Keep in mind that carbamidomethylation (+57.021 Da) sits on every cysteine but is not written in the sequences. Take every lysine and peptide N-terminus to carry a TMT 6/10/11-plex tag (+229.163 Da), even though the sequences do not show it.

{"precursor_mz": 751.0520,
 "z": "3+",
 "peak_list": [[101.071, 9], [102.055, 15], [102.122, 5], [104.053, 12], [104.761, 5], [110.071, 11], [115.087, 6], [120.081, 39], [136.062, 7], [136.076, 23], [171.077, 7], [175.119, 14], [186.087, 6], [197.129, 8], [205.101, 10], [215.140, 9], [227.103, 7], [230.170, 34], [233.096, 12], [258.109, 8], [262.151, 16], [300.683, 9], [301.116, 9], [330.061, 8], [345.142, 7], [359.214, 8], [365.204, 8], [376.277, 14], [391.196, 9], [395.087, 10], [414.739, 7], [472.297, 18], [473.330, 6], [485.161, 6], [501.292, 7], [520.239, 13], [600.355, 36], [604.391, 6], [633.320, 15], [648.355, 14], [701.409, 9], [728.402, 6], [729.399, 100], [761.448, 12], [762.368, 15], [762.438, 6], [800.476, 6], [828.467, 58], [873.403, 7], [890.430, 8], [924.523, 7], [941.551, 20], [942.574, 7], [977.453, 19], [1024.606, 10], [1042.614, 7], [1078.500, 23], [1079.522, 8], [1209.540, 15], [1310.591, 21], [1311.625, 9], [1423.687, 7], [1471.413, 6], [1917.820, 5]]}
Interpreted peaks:
175.119 → y1 +R
262.151 → y2 +S
391.196 → y3 +E
520.239 → y4 +E
633.320 → y5 +L
762.368 → y6 +E
890.430 → y7 +Q
977.453 → y8 +S
1078.500 → y9 +T
1209.540 → y10 +M
1310.591 → y11 +T
1423.687 → y12 +I
359.214 → b1 +E
472.297 → b2 +L
600.355 → b3 +Q
729.399 → b4 +E
828.467 → b5 +V
941.551 → b6 +I
873.403 → y7-NH3
924.523 → b6-NH3
800.476 → a5
197.129 → internal-IT-H2O
205.101 → internal-TM-CO
215.140 → internal-IT
233.096 → internal-TM
258.109 → internal-QE
345.142 → internal-SQE
101.071 → imm(Q)
102.055 → imm(E)
104.053 → imm(M)
230.170 → whole tag
First choice: ELQEVITMTSQELEESR
How sure: 0.99
Explained intensity: 64%; Backbone bonds with an ion: 16 of 16; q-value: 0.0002; Neutral mass: 2250.134 Da; Residues the ladder does not order: none

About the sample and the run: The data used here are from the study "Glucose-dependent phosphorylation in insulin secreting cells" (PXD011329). Sample organism: Rattus norvegicus. Conditions of this sample: strain: INS-1E; material: cell lysate; medium: Krebs-Ringer bicarbonate HEPES buffer; extract: TiO2 phosphopeptide-enriched; multiplexed conditions: high glucose 16.7 mM and low glucose 2.5 mM at 5, 30 and 60 min. The peptides result from digestion with trypsin. Measured on LTQ Orbitrap Elite.